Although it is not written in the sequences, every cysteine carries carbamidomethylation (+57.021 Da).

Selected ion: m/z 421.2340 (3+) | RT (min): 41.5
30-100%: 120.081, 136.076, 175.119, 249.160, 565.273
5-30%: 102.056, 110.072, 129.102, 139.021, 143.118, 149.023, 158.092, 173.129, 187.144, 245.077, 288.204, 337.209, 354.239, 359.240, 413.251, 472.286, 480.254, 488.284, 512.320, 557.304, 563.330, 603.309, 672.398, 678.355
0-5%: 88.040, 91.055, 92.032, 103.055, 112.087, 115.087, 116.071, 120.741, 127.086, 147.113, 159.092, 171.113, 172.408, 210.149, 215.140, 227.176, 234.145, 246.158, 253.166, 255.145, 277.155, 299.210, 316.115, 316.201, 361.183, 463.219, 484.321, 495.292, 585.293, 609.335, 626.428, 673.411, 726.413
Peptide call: GLKNVFDEAIR (high, 99%)
Chemical formula: C56H92N16O17; Error: -2.0 ppm; Measured neutral mass: 1260.680 Da
Interpreted peaks: 175.119 [y1+]; 288.204 [y2+]; 359.240 [y3+]; 488.284 [y4+]; 603.309 [y5+]; 171.113 [b2+]; 299.210 [b3+]; 413.251 [b4+]; 512.320 [b5+]; 158.092 [y1-NH3+]; 495.292 [b5-NH3+]; 143.118 [a2+]; 484.321 [a5+]; 245.077 [int DE]; 316.115 [int DEA]; 88.040 [imm(D)]; 102.056 [imm(E)]; 112.087 [imm(R-NH3)]; 120.081 [imm(F)]

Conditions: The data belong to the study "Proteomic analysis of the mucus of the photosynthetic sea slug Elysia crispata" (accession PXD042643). The sample material stems from Elysia crispata. Mucus extracted in Tris/urea/SDS buffer, reduced, alkylated, acetone-precipitated; SDS-PAGE, in-gel trypsin digestion; nanoLC (EASY-Spray C18, 120 min gradient) on Q Exactive Orbitrap MS/MS. The digest was prepared with trypsin. The peptide ions were fragmented by HCD; the mass spectrometer was Q Exactive.